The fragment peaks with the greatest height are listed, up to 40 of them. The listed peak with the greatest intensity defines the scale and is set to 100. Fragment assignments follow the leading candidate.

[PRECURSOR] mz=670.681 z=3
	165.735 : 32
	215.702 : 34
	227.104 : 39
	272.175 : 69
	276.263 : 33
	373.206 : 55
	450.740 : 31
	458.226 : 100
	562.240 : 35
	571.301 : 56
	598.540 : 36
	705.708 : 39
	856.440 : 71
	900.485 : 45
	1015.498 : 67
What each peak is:
373.206,y_3 +PEK
900.485,y_8
450.740,y_8^2
1015.498,y_9 +D
272.175,a_2
Match: WLKDNQPLDAKDVNPEK, probability 60% or none of these, probability 40%
Measured neutral mass: 2009.021 Da

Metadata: Source species: Mus musculus. The proteins underwent trypsin digestion. Recorded with HCD fragmentation (instrument: Orbitrap Exploris 480).